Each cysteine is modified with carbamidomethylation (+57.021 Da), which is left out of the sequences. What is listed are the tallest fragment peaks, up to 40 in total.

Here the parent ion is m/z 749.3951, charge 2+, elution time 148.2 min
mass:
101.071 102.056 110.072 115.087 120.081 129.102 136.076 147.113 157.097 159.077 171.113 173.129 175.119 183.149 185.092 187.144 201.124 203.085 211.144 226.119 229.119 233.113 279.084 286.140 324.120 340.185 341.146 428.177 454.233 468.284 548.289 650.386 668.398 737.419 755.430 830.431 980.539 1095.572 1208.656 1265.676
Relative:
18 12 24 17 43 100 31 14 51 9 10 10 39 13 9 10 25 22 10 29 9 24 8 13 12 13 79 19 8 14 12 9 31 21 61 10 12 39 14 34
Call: KPLETVSPQDLGVD, confident, 99%
Mods: none
Explained intensity: 46%
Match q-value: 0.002
Neutral mass: 1496.776 Da
Termini: one end was not made by the enzyme
Residues the ladder does not order: K1-E4, T5-V6, P8-Q9, V13-D14
Peak assignments: PQD internal at 341.146; b7 at 755.430; b10 at 1095.572; b12 at 1265.676; b6 at 668.398; y2 at 233.113; b7-H2O at 737.419; SPQD internal at 428.177; imm(Q) at 101.071; b4 at 468.284; b11 at 1208.656; PLE internal at 340.185; DLG internal at 286.140; b9 at 980.539; b10^2 at 548.289; imm(E) at 102.056; b6-H2O at 650.386; PQDL internal at 454.233

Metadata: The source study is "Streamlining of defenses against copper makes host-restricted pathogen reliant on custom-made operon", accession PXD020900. Sample organism: Bordetella bronchiseptica. The sample: material: cells; medium: Stainer-Scholte medium. The proteins were cleaved with trypsin. Note that the instrument was Q Exactive.